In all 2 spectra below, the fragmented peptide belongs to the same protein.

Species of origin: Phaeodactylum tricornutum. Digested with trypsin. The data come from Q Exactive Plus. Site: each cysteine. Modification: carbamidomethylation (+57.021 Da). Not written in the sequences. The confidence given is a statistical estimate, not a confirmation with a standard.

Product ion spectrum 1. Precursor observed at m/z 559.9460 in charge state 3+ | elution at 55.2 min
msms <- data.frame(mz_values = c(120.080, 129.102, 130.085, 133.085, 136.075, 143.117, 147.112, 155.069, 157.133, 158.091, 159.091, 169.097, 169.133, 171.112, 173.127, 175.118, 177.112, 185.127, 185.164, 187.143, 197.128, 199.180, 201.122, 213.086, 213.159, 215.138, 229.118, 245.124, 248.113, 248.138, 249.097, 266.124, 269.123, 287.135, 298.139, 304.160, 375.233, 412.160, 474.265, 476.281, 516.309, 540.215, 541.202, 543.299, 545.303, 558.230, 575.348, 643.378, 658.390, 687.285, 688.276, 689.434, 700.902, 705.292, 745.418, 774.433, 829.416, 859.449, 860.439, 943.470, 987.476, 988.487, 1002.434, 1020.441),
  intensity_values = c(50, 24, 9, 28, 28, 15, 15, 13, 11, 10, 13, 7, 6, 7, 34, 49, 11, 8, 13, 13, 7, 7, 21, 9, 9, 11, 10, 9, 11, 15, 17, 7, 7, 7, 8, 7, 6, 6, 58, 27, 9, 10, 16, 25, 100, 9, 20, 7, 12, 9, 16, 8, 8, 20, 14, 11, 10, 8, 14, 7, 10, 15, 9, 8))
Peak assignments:
ion	m/z
immonium F	120.080
immonium Y	136.075
internal-GL-CO	143.117
internal-IA-CO	157.133
y1-NH3	158.091
internal-GL	171.112
internal-SI-CO	173.127
y1	175.118
internal-IA	185.127
internal-SI	201.122
internal-ID	229.118
b2-H2O	248.113
b2-NH3	249.097
b2	266.124
y2-NH3	287.135
y2	304.160
b3-NH3	412.160
y4	474.265
b4-H2O	540.215
b4-NH3	541.202
y5	545.303
b4	558.230
y6	658.390
b5-H2O	687.285
b5-NH3	688.276
b5	705.292
y7	745.418
y8	860.439
b8-H2O	1002.434
b8	1020.441
Likeliest peptide: QHYEFIDSIAGLER (99%)

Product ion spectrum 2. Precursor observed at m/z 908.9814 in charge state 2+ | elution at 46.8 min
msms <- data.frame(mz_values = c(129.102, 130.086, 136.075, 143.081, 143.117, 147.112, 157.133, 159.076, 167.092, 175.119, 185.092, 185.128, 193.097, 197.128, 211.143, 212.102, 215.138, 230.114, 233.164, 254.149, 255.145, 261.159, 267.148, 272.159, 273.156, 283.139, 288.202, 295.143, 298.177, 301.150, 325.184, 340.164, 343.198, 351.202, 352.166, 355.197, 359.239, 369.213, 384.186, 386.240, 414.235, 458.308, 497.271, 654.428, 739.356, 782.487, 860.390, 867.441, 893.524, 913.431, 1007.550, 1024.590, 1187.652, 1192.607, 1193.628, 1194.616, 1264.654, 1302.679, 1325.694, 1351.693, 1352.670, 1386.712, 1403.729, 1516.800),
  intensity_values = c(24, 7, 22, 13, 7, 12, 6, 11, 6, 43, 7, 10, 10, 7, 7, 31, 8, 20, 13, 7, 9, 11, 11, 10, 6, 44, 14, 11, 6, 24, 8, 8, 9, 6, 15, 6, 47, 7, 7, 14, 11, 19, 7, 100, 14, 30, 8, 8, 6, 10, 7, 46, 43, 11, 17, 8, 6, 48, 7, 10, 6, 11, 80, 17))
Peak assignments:
ion	m/z
immonium Y	136.075
b2	143.081
internal-AL-CO	157.133
internal-AS	159.076
y1	175.119
internal-AL	185.128
internal-PV	197.128
b3-H2O	212.102
internal-LT	215.138
b3	230.114
internal-SAL-H2O	254.149
internal-SAL	272.159
a4	273.156
b4-H2O	283.139
y2	288.202
b4	301.150
internal-QPV	325.184
internal-ASAL	343.198
y3	359.239
a5	386.240
b5	414.235
y4	458.308
b6-H2O	497.271
y6	654.428
y7	782.487
y8-NH3	893.524
y9	1024.590
y10	1187.652
y11	1302.679
y12-NH3	1386.712
y12	1403.729
y13	1516.800
Likeliest peptide: AASALTDYNQQPVVAIR (99%)

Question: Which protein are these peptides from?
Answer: Replication protein A subunit (PTTT1_LOCUS14788, A0A8J9TIH4).

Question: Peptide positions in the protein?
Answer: QHYEFIDSIAGLER (164-177), AASALTDYNQQPVVAIR (232-248).

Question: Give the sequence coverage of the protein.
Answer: 6% of the sequence (31 out of 495 residues).